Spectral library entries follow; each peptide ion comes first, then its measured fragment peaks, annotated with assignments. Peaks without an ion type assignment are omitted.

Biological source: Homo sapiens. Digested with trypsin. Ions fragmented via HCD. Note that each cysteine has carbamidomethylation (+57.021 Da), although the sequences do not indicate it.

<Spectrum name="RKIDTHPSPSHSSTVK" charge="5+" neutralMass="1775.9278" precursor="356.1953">
<peak_mz>110.072 129.103 130.087 147.114 157.098 185.094 239.116 246.183 251.147 285.206 329.682 342.848 352.792 352.992 367.211 376.217 412.720 421.725 434.267 456.237 459.254 465.244 468.260 505.260 513.323 513.768 521.298 658.357 745.387 751.424</peak_mz>
<height>84 34 20 28 38 26 17 5 9 8 5 27 10 15 15 100 14 24 5 10 10 22 11 13 17 9 27 5 11 8</height>
<ion>"imm(H)" "y(1)-H2O" "y(1)-NH3" "y(1)" "internal PS-CO" "internal PS" "internal TH" "y(2)" "b(6)+++" "b(2)" "y(6)++" "y(10)+++" "precursor-NH3^5" "precursor-NH3^5 isotope" "b(6)-H2O++" "b(6)++" "y(8)-H2O++" "y(8)++" "y(4)" "y(9)-H2O++" "b(8)-H2O++" "y(9)++" "b(8)++" "y(10)-NH3++" "b(4)" "y(10)++" "y(5)" "y(6)" "y(7)" "b(6)"</ion>
</Spectrum>
Conf.: near certain

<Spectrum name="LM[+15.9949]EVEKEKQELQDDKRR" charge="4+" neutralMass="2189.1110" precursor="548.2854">
<peak_mz>158.092 175.119 197.128 201.123 221.647 229.118 230.161 261.126 277.085 287.674 326.170 376.153 390.168 459.314 465.758 521.277 524.952 530.280 532.285 532.535 532.786 567.966 574.340 585.303 585.797 594.308 600.989 644.002 658.355 693.014 713.869 722.877 778.414 786.924 842.441 842.938 851.446 900.980</peak_mz>
<height>8 36 32 30 8 12 100 19 14 31 7 11 11 13 21 7 16 20 15 25 18 16 9 7 13 36 27 42 36 34 9 37 9 38 13 15 40 15</height>
<ion>"y(1)-NH3" "y(1)" "b(2)-CH4SO" "internal EV-CO" "y(3)-NH3++" "internal EV" "y(3)++" "b(2)" "internal M[+15.9949]E" "y(4)++" "b(3)-CH4SO" "internal M[+15.9949]EV" "b(3)" "y(3)" "y(7)++" "y(8)-H2O++" "y(12)+++" "y(8)++" "precursor-CH4SO++++" "precursor-CH4SO++++ isotope" "precursor-CH4SO++++ 2nd isotope" "y(13)+++" "y(4)" "y(9)-H2O++" "y(9)-NH3++" "y(9)++" "y(14)+++" "y(15)+++" "y(10)++" "y(16)+++" "y(11)-H2O++" "y(11)++" "y(12)-NH3++" "y(12)++" "y(13)-H2O++" "y(13)-NH3++" "y(13)++" "y(14)++"</ion>
</Spectrum>
Conf.: near certain